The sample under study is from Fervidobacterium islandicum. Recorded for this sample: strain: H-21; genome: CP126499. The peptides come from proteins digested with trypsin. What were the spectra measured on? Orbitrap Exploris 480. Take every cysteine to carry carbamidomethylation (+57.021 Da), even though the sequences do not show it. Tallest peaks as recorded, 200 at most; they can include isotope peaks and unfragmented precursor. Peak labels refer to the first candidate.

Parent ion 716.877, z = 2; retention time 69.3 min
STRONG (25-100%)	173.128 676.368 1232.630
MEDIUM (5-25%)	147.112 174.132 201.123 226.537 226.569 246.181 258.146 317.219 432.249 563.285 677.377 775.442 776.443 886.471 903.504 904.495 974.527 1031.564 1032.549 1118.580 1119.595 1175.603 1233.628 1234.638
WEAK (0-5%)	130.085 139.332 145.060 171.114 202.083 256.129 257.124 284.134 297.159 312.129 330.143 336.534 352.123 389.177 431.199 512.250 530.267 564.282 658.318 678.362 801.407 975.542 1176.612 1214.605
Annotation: y_1 +K = 147.112; y_2 +V = 246.181; y_3 +A = 317.219; y_4 +D = 432.249; y_5 +M = 563.285; y_6 +L = 676.368; y_7 +V = 775.442; y_8 +Q = 903.504; y_9 +A = 974.527; y_10 +G = 1031.564; y_11 +S = 1118.580; y_12 +G = 1175.603; y_13 +G = 1232.630; b_2 +SL = 201.123; b_3 +G = 258.146; b_7 = 530.267; b_8 +Q = 658.318; y_1-NH3 = 130.085; y_8-NH3 = 886.471; y_13-H2O = 1214.605; b_4-H2O = 297.159; b_7-H2O = 512.250; a_2 = 173.128; int. GS = 145.060; int. LG = 171.114; int. GGS = 202.083; int. GAQ = 257.124; int. LMDA = 431.199; a_2+i = 174.132; y_6+i = 677.377; y_7+i = 776.443; y_12+i = 1176.612; y_13+i = 1233.628; y_13+2i = 1234.638
First choice: SLGGSGAQVLMDAVK
Chance of being right: 0.99
PTMs: none
Share of listed intensity explained: 82%
Backbone bonds with an ion: 13 of 14
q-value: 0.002
Protein match: S8 family serine peptidase (NA23_05775, A0AAI8CLQ9)
Location: 255-269
Protein's organism: Fervidobacterium islandicum
Precursor neutral mass: 1431.739 Da
Specificity: one end was not made by the enzyme